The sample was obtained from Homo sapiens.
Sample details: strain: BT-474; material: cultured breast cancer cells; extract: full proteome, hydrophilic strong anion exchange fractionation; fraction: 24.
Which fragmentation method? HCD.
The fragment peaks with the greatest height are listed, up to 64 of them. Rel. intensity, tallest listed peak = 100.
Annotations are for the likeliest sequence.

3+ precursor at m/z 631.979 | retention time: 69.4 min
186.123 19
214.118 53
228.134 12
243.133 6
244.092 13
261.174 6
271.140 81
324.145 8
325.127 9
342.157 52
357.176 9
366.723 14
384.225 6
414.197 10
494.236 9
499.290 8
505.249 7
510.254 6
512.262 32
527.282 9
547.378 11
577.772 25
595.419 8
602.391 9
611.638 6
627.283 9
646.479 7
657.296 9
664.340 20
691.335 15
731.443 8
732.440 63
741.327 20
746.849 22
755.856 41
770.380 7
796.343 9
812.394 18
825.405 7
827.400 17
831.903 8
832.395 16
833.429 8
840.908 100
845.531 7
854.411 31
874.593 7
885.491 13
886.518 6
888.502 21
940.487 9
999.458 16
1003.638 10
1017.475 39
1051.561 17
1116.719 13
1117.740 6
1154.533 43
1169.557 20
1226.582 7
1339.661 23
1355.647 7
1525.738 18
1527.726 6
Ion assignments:
- 840.908: y14++
- 271.140: b3+
- 214.118: b2+
- 342.157: y2+
- 1154.533: y9+
- 755.856: y12++
- 1017.475: y8+
- 512.262: y4+
- 854.411: y7+
- 577.772: y9++
- 746.849: y12-H2O++
- 741.327: y6+
- 186.123: a2+
- 812.394: y13++
- 999.458: y8-H2O+
- 832.395: y14-NH3++
- 691.335: y11++
- 244.092: internal EN
- 228.134: internal NI
- 414.197: internal GIEN
- 357.176: internal IEN
- 627.283: y5+
- 494.236: internal ENIH
- 324.145: y2-H2O+
- 831.903: y14-H2O++
- 384.225: b4+
- 243.133: internal IE
Possible sequences: {"[Carbamyl]-GIGIENIHYLNDGLWH": 0.99}
PTMs: carbamylation on the N-terminus
Chemical formula: C86H124N24O25
Explained intensity: 62%
Cleavages seen: 11 of 15
Observed mass: 1892.915 Da